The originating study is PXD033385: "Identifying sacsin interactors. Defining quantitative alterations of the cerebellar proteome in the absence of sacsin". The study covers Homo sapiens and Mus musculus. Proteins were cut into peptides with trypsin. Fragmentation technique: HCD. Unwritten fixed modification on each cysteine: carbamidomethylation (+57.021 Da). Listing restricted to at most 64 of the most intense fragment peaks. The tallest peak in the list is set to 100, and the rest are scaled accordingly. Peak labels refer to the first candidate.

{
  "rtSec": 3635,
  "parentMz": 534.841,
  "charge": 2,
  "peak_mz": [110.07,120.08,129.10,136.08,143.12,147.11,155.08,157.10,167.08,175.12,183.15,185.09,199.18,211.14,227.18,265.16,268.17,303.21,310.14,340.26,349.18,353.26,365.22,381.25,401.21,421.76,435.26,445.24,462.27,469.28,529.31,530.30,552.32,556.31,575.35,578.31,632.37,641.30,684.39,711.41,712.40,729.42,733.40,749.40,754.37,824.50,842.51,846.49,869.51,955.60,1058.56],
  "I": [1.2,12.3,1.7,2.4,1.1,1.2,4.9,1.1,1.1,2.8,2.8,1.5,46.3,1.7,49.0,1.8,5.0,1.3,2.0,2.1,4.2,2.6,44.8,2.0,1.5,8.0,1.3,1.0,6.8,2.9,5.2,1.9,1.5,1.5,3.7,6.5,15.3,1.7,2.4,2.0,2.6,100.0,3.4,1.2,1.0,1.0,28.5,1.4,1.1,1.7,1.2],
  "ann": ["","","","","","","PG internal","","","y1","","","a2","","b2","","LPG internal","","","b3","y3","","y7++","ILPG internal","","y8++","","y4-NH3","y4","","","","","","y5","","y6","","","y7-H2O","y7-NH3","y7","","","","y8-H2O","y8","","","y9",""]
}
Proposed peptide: LILPGLISSR
Confidence: high
Mods: none | Calculated monoisotopic mass: 1067.6703 Da | Explained intensity: 82% | Precursor neutral mass: 1067.667 Da
Probable co-eluting peptide: IPSFPPDLGFPERK, 3+, precursor 533.95. Ions: 147.11 y1; 211.14 b2; 529.31 y4; 733.40 y6; 754.37 b7; 846.49 y7; 1058.56 y9